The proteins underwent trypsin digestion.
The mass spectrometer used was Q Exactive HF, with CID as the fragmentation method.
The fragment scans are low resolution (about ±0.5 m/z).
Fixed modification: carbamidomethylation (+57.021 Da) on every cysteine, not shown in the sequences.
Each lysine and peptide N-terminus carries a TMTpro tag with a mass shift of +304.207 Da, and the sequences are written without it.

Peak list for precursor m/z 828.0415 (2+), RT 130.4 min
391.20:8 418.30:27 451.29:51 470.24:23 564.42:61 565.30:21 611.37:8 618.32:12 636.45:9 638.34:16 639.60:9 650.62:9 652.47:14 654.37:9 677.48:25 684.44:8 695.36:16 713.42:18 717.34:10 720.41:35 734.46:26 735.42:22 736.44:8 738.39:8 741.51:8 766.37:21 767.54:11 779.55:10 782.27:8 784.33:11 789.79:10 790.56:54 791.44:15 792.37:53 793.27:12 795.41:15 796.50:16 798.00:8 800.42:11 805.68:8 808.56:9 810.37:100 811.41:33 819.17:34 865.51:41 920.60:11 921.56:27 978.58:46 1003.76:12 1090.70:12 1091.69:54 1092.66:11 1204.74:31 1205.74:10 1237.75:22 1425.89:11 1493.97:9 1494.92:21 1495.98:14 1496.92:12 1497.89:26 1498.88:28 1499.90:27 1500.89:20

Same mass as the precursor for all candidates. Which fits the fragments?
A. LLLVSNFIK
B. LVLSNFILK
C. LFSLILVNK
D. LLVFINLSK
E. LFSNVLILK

E. Matching b and y ions: 6 for A, 10 for B, 8 for C, 4 for D and 14 for E.

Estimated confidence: confident
What each peak is:
564.42 y2
790.56 y4
1091.69 b7
451.29 y1
978.58 b6
865.51 b5
819.17 p-H2O++
1204.74 b8
418.30 b1
677.48 y3
1237.75 y8
766.37 b4
791.44 y4 M+1
652.47 b3
1090.70 y7
1003.76 y6
1092.66 b7 M+1
767.54 b4 M+1
1205.74 b8 M+1
738.39 a4